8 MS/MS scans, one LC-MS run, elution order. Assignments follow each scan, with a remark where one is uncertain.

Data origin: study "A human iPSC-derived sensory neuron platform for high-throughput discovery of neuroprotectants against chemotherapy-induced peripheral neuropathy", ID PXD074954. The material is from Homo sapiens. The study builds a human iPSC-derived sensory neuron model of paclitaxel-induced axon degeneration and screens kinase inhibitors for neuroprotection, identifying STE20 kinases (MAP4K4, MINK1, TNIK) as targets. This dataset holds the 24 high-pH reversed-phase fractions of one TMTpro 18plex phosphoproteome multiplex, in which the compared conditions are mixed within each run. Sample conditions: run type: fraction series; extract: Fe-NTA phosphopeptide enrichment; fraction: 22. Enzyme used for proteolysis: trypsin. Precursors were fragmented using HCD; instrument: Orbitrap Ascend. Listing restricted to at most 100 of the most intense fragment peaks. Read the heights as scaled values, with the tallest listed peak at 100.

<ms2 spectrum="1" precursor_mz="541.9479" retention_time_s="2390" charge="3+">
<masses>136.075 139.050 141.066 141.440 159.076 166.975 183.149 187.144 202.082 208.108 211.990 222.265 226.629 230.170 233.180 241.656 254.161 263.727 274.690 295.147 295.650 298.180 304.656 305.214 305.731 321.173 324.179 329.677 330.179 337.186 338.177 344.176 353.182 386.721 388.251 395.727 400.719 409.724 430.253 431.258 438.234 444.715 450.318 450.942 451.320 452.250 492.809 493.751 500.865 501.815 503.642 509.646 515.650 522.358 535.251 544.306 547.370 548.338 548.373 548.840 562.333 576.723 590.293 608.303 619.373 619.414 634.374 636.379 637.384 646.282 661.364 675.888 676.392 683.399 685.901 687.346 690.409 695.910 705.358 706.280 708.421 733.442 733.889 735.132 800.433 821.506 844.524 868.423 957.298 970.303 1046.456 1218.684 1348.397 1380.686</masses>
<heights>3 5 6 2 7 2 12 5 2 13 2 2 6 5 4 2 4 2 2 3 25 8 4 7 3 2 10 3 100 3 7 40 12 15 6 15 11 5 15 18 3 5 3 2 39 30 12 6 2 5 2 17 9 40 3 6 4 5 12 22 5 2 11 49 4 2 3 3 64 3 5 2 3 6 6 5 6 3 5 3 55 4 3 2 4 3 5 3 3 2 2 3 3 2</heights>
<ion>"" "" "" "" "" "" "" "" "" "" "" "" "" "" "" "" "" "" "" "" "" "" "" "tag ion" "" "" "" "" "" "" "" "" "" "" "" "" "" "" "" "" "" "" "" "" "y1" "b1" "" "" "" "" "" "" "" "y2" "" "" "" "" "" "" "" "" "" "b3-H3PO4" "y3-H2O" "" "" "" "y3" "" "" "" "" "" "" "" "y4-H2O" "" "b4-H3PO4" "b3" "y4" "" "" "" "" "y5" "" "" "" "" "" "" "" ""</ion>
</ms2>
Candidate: [+304.2071]-M[+15.9949]SS[+79.9663]PLADAK[+304.2071]
Posterior probability: 75%
Lower-ranked matches: [+304.2071]-M[+15.9949]S[+79.9663]SPLADAK[+304.2071] 25%
The doubt is over which residue is modified.

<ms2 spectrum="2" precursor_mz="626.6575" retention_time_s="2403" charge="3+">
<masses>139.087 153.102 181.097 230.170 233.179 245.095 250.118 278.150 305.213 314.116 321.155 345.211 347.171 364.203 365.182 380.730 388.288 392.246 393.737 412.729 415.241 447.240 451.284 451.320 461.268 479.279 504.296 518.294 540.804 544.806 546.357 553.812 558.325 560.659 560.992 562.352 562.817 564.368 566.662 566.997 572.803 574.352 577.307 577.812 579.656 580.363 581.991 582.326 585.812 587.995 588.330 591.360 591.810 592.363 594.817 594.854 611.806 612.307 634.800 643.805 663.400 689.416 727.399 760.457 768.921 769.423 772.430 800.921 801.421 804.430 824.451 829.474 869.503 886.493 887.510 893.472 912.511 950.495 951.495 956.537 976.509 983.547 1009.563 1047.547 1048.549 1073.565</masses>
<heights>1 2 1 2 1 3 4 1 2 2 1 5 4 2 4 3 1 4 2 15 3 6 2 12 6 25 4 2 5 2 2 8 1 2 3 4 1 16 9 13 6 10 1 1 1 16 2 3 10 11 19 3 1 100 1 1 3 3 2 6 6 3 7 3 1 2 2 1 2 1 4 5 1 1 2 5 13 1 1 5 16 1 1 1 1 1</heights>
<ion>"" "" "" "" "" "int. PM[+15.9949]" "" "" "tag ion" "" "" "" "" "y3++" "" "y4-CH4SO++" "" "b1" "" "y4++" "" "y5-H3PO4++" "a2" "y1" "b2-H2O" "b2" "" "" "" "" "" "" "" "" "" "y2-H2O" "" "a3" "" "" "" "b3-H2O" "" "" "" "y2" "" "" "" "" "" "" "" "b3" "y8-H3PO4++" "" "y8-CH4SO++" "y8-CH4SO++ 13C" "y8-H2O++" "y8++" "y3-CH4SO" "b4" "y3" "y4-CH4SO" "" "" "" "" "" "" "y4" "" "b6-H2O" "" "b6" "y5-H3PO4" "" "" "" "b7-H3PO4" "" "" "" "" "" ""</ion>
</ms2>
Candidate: [+304.2071]-SSLPPTS[+79.9663]PM[+15.9949]EK[+304.2071]
Posterior probability: 99%
Lower-ranked matches: n/a
Elemental formula: C66[13C]14H135N14[15N]4O28PS

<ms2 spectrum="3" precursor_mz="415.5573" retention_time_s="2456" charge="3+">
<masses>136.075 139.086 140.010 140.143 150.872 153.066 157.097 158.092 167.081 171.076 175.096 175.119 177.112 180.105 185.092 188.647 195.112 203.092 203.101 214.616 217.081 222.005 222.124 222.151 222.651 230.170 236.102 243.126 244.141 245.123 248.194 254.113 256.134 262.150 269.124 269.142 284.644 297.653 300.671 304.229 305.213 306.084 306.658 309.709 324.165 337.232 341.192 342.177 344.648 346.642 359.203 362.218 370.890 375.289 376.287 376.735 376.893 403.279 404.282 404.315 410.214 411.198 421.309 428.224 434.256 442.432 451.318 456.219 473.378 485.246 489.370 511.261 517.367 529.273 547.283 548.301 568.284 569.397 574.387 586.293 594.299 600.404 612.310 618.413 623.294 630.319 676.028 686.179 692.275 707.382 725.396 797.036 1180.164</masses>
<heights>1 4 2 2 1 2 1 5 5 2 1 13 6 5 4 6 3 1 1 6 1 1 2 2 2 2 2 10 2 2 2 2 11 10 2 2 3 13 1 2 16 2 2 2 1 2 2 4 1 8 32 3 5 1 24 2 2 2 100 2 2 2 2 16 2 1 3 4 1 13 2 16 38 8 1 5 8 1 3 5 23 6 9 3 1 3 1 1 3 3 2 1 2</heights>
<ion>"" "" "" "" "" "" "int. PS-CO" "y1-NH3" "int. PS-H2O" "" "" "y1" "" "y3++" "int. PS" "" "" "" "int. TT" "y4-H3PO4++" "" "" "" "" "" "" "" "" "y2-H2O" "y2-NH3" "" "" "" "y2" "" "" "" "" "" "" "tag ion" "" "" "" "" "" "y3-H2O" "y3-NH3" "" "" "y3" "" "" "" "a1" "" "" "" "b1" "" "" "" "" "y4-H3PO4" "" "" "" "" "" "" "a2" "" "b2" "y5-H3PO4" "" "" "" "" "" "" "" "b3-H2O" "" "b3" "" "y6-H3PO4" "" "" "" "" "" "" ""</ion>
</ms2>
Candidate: [+304.2071]-VLTTS[+79.9663]PSR
Posterior probability: 98%
Lower-ranked matches: n/a
Elemental formula: C44[13C]7H91N12[15N]2O19P

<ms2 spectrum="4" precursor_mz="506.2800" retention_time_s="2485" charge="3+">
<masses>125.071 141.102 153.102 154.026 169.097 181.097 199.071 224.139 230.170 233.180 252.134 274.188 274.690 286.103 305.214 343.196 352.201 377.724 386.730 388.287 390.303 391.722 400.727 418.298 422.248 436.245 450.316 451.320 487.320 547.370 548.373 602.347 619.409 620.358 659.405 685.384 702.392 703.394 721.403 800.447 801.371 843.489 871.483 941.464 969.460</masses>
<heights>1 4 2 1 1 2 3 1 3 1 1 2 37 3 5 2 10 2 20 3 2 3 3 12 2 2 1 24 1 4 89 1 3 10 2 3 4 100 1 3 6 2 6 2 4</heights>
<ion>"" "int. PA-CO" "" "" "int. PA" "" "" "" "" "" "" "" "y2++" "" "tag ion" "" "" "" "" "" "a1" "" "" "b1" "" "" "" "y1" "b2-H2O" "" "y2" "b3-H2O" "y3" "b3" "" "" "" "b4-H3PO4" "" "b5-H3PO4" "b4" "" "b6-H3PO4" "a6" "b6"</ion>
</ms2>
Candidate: [+304.2071]-LSDT[+79.9663]PAPK[+304.2071]
Posterior probability: 98%
Lower-ranked matches: n/a
Elemental formula: C52[13C]14H112N11[15N]4O22P

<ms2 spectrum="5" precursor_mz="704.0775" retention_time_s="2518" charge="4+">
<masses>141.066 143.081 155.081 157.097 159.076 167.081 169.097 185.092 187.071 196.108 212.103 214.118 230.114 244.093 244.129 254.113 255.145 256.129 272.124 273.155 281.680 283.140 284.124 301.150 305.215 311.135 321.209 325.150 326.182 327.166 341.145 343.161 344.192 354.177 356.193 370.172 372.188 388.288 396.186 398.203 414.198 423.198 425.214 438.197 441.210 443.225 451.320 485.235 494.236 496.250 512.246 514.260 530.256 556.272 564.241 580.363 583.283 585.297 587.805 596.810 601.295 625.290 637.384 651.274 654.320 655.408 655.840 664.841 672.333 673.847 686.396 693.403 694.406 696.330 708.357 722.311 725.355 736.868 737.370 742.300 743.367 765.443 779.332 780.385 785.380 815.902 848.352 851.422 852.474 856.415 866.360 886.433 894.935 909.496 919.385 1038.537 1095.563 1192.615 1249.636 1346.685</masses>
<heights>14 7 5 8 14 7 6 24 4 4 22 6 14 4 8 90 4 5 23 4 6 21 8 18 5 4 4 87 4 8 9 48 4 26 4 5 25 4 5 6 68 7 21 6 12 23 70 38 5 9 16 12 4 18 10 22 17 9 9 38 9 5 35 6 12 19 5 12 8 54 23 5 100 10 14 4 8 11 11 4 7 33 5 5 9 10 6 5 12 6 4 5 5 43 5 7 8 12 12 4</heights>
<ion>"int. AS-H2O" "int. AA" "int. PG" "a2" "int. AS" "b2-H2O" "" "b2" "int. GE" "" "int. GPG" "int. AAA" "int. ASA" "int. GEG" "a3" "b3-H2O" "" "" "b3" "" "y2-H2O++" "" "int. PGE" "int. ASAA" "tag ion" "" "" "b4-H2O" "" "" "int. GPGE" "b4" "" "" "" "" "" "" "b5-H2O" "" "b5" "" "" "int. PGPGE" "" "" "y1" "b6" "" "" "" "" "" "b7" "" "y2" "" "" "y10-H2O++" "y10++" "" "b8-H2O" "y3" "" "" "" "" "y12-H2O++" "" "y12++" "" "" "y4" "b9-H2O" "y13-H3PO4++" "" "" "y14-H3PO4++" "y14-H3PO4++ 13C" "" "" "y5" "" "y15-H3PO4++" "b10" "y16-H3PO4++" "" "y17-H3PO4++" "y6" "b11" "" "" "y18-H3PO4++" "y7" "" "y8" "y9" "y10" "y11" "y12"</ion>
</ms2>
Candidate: [+42.0106]-AASAAAASAAAASAASGS[+79.9663]PGPGEGSAGGEK[+304.2071]
Posterior probability: 95%
Lower-ranked matches: n/a
Elemental formula: C105[13C]7H183N32[15N]2O48P

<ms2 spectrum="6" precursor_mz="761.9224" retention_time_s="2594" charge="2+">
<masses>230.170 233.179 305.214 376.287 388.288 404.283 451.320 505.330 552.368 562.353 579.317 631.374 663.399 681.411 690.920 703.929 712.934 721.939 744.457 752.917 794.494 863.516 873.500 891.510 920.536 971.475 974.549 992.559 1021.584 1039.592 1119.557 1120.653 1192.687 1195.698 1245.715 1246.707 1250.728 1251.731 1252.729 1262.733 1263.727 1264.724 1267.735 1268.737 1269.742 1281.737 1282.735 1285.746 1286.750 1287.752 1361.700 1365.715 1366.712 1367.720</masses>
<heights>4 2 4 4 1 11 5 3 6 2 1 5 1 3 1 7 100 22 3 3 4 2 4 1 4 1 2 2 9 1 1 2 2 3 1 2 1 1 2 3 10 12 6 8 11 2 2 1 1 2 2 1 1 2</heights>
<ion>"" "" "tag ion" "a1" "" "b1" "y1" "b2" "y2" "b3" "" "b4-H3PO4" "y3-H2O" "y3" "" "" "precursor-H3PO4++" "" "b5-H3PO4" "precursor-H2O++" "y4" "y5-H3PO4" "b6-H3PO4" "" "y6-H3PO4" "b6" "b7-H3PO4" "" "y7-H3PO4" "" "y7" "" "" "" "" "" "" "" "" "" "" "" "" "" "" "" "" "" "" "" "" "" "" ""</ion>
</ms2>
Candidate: [+304.2071]-VTGS[+79.9663]LETK[+304.2071]
Posterior probability: 99%
Lower-ranked matches: n/a
Elemental formula: C51[13C]14H114N11[15N]4O23P

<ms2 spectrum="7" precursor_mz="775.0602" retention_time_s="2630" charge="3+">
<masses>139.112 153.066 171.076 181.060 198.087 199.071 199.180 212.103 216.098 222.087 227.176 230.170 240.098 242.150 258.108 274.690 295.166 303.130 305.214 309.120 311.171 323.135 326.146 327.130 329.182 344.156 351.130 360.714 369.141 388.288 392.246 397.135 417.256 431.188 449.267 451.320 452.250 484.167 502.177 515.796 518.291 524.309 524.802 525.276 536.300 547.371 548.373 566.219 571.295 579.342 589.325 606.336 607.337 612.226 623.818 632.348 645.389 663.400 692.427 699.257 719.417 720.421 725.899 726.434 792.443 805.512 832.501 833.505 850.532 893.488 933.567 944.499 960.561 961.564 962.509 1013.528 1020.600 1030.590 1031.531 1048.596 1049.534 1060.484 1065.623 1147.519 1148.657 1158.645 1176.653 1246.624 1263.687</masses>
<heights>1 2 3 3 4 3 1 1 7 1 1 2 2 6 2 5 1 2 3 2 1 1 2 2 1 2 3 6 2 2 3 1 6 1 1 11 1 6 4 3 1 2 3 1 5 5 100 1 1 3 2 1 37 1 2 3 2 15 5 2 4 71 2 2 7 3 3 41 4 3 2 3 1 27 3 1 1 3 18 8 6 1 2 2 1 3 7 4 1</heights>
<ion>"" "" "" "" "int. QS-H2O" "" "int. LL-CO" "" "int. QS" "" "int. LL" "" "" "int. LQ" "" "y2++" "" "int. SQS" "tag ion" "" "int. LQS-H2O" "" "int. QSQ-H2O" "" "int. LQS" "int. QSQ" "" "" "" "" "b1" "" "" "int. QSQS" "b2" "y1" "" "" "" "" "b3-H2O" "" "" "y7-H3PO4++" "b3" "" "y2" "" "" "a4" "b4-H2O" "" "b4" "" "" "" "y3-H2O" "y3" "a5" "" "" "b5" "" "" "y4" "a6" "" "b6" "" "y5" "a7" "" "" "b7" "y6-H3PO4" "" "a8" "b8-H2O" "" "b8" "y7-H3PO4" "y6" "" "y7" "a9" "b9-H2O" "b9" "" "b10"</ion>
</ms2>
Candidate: [+304.2071]-SGSALLQSQSS[+79.9663]TEDPK[+304.2071]
Posterior probability: 95%
Lower-ranked matches: n/a
Elemental formula: C82[13C]14H162N21[15N]4O38P

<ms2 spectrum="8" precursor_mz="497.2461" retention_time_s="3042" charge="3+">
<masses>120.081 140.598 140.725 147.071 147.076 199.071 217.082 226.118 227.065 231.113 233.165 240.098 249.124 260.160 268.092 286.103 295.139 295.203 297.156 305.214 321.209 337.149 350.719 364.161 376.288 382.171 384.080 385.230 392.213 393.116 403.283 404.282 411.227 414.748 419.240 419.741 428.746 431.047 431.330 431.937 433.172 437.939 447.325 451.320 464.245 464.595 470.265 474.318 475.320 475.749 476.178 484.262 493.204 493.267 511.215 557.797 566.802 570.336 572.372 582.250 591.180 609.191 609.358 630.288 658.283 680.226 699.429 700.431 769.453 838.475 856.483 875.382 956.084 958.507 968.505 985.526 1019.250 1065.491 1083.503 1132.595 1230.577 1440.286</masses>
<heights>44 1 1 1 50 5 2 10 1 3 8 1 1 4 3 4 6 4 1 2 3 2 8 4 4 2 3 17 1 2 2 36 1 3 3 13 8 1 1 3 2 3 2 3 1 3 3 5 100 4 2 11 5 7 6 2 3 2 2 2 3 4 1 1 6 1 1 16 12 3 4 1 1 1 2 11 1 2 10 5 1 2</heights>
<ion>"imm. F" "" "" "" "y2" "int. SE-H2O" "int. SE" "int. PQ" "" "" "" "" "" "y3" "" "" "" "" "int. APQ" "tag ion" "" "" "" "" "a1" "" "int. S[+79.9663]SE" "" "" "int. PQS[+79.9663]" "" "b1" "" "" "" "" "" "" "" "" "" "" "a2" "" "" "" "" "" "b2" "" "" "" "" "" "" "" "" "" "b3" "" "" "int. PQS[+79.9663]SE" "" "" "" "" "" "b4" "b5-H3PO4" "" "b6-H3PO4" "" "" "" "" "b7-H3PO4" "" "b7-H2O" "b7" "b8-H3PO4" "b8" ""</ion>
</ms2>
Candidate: [+304.2071]-VAPQS[+79.9663]SEFIGA
Posterior probability: 98%
Lower-ranked matches: n/a
Elemental formula: C57[13C]7H102N13[15N]2O23P